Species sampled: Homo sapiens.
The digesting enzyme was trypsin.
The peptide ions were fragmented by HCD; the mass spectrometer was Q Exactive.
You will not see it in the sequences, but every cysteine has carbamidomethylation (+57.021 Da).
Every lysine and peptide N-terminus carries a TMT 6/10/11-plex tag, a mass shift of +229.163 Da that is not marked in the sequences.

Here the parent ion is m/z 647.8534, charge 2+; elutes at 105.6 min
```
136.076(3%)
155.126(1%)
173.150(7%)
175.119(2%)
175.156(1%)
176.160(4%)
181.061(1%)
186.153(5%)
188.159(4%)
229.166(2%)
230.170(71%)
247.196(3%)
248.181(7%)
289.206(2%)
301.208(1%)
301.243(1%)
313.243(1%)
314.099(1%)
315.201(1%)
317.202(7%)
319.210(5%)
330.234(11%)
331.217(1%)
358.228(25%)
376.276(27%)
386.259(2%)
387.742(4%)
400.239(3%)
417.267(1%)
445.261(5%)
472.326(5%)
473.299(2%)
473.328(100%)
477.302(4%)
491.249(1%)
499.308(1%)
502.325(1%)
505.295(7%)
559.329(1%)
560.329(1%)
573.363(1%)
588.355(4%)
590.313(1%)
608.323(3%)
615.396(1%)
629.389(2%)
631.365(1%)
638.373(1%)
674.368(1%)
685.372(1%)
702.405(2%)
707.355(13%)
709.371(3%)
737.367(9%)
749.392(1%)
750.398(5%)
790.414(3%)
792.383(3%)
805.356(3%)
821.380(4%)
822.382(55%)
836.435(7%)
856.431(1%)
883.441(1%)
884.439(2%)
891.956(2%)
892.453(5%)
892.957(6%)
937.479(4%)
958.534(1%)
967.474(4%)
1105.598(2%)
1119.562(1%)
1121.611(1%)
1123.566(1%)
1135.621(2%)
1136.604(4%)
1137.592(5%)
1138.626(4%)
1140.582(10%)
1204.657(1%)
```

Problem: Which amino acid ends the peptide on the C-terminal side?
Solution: K = lysine.

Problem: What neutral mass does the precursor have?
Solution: 1293.692 Da, where the mass equals 2 times (m/z − 1.00728).

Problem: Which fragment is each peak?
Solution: y1 +K (376.276) | y2 +P (473.328) | y3 +D (588.355) | y5 +SD (790.414) | y6 +F (937.479) | b1 +Q (358.228) | b2 +F (505.295) | b4 +SD (707.355) | b5 +D (822.382) | y4-H2O (685.372) | b5-NH3 (805.356) | a1 (330.234) | a2 (477.302) | whole tag (230.170)

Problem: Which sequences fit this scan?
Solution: {"QFSDDPK": 0.95}

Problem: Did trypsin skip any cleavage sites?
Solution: No.